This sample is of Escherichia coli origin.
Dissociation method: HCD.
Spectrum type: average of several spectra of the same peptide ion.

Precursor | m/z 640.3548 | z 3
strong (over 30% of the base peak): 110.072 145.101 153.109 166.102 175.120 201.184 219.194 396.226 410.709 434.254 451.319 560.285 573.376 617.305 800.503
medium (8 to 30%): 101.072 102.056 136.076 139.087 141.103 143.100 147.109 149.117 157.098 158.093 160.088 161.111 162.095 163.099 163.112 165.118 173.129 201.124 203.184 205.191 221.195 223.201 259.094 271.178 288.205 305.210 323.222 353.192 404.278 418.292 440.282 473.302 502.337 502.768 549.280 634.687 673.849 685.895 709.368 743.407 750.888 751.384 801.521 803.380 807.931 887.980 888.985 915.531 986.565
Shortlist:
1. (itraq8)-EDRDIADNIATILR (high)
Monoisotopic mass: 1918.0427 Da
Matched intensity: 45%
Backbone bonds with an ion: 12 of 13
Protein's organism: Escherichia coli
Annotation:
* 175.12 = y1
* 288.21 = y2
* 502.34 = y4
* 573.38 = y5
* 800.50 = y7
* 915.53 = y8
* 986.57 = y9
* 685.90 = y12++
* 743.41 = y13++
* 434.25 = b1
* 549.28 = b2
* 353.19 = b3++
* 410.71 = b4++
* 502.77 = b6++
* 560.29 = b7++
* 617.31 = b8++
* 673.85 = b9++
* 709.37 = b10++
* 158.09 = y1-NH3
* 271.18 = y2-NH3
* 803.38 = b4-NH3
* 750.89 = b11-H2O++
* 751.38 = b11-NH3++
* 807.93 = b12-NH3++
* 634.69 = precursor-NH3+++
* 102.06 = immonium E
* 305.21 = tag ion